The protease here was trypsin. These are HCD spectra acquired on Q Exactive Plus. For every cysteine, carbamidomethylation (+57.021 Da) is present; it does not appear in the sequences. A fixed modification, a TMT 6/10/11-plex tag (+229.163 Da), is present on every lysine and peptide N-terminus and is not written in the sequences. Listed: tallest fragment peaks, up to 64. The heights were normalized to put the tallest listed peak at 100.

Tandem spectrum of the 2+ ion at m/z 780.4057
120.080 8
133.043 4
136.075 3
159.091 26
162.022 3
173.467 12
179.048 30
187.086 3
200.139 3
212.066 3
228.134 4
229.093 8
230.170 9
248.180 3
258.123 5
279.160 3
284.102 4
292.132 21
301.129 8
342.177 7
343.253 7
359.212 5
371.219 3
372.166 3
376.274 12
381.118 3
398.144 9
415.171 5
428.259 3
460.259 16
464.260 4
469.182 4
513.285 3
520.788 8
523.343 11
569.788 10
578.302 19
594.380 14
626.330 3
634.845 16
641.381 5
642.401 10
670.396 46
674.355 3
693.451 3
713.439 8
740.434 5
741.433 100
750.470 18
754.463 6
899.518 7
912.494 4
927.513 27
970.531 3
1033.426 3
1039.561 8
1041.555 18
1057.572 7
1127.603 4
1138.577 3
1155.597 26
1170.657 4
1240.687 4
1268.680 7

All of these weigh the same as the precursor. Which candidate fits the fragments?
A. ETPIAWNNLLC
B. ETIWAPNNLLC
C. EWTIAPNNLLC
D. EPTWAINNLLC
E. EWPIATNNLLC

The peptide is ETPIAWNNLLC (A).

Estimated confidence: high
Assignments: 133.043 is imm. C(cam); 159.091 is imm. W; 179.048 is y(1)+; 200.139 is NL-CO internal; 228.134 is NL internal; 229.093 is NN internal; 230.170 is intact tag; 258.123 is AW internal; 292.132 is y(2)+; 301.129 is WN internal; 342.177 is NNL internal; 359.212 is b(1)+; 372.166 is AWN internal; 415.171 is WNN internal; 460.259 is b(2)+; 642.401 is a(4)+; 670.396 is b(4)+; 713.439 is a(5)+; 741.433 is b(5)+; 899.518 is a(6)+; 927.513 is b(6)+; 1041.555 is b(7)+; 1127.603 is a(8)+; 1138.577 is b(8)-NH3+; 1155.597 is b(8)+; 1240.687 is a(9)+; 1268.680 is b(9)+